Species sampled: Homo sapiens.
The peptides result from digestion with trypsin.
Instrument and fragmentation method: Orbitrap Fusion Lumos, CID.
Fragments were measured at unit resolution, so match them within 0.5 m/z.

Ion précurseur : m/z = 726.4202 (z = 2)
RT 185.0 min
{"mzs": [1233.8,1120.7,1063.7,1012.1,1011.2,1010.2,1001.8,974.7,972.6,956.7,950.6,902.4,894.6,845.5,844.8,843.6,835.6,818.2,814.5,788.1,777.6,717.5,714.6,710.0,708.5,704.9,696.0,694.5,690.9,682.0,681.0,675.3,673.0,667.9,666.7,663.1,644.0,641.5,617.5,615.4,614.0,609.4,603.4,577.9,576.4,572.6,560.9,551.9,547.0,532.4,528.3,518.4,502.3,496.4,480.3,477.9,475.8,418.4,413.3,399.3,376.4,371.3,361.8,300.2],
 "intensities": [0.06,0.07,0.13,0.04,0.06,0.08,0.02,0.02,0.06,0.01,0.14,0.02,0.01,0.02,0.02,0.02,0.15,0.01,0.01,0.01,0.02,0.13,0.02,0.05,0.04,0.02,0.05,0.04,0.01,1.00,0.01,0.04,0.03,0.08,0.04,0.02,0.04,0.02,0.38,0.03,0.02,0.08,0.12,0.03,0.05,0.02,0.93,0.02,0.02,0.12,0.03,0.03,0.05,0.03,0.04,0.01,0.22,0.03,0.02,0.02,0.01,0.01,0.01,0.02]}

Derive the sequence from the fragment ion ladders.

For the precursor at m/z 726.4202 in charge state 2+, the neutral mass is 1450.826 Da.

b series, N-terminal residue first, counted from a proton (1.007):
b2 496.4: +495.4 = maybe E + H, after taking off the terminal +229.16; order not shown
b3 609.4: +113.0 = L/I
b5 835.6: +226.2 = maybe E + P, or L/I + L/I; order not shown
b6 950.6: +115.0 = D
b7 1063.7: +113.1 = L/I
b8 1120.7: +57.0 = G
b9 1233.8: +113.1 = L/I
The gap from the last b ion to the whole peptide (MH+, less water) is 200.0, which corresponds to maybe A + E, or L/I + S, or T + V; order not shown

Partial sequence: [495.4 Da]L[226.2 Da]DLGL[200.0 Da]. Leu and Ile weigh the same, so both are written L.

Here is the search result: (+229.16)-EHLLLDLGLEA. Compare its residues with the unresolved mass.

(+229.16)-EH weighs 495.264, for the gap of 495.4.
LL weighs 226.168, for the gap of 226.2.
EA weighs 200.080, for the gap of 200.0.
The whole peptide comes to 1450.823 Da, against 1450.826 measured.

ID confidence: near certain, 99%
Assigned peaks: 418.4 [b5^2] | 475.8 [b6^2] | 496.4 [b2] | 502.3 [y5] | 532.4 [b7^2] | 560.9 [b8^2] | 609.4 [b3] | 617.5 [y6] | 682.0 [b10^2] | 694.5 [a4] | 717.5 [prec-H2O^2] | 835.6 [b5] | 950.6 [b6] | 1063.7 [b7] | 1120.7 [b8] | 1233.8 [b9]